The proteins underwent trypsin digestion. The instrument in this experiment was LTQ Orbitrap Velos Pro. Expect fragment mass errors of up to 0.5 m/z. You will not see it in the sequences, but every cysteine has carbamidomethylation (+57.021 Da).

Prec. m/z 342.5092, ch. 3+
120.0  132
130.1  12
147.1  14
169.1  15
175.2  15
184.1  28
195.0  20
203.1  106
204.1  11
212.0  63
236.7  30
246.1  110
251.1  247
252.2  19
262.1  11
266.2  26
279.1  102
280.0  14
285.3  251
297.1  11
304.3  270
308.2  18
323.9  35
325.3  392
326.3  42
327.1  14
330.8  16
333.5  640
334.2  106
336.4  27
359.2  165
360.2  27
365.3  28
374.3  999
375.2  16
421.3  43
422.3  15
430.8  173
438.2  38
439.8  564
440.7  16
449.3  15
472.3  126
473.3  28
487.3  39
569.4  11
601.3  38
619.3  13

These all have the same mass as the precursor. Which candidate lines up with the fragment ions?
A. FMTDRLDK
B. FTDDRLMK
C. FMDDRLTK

Choice A (FMTDRLDK). Matched b and y ion counts: 9 for A, 3 for B and 5 for C.

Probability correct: 0.99
Peak annotations:
374.3: y6^2
439.8: y7^2
251.1: a2
430.8: y7-H2O^2
120.0: imm F
279.1: b2
323.9: y5^2
365.3: y6-H2O^2
266.2: y4^2